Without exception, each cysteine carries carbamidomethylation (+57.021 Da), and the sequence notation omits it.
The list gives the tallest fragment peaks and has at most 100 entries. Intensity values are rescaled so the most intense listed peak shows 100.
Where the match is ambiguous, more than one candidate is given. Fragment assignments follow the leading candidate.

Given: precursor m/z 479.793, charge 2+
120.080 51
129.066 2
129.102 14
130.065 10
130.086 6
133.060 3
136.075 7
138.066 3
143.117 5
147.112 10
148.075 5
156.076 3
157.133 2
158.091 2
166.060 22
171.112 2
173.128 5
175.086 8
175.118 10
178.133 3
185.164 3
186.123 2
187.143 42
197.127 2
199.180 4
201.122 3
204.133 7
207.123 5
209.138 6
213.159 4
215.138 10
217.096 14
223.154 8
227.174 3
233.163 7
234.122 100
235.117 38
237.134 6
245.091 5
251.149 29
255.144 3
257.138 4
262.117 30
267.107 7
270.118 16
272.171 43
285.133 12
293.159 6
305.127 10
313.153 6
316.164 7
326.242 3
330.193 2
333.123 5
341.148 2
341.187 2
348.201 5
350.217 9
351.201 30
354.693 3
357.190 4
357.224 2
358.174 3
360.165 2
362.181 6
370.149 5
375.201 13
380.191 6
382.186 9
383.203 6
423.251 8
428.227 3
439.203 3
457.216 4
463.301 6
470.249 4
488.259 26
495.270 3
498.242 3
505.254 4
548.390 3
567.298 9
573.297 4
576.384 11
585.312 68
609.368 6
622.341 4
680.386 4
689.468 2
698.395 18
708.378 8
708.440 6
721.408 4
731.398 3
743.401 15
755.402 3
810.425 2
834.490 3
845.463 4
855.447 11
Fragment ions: 133.060 y(1), 270.118 y(2), 383.203 y(3), 609.368 y(5), 708.440 y(6), 423.251 y(7)(2+), 251.149 b(2), 350.217 b(3), 463.301 b(4), 576.384 b(5), 689.468 b(6), 223.154 a(2), 548.390 a(5)
Candidate sequences:
1. IHVLILHN	0.85
Monoisotopic mass: 957.5760 Da | Explained intensity: 11% | Bonds covered: 7 of 7 | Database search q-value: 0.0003 | Protein match: Titin (Ttn, A2ASS6) | Measured neutral mass: 957.571 Da | Peptide ends: one end was not made by the enzyme | Residues the ladder does not order: none

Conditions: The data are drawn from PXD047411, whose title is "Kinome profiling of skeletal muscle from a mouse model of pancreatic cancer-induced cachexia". organism=Mus musculus. Experimental condition: strain: C57BL/6J; material: quadriceps muscle; extract: multiplexed kinase inhibitor bead enrichment. Cleavage enzyme: trypsin. Tandem mass spectra were obtained on Q Exactive HF by means of HCD fragmentation.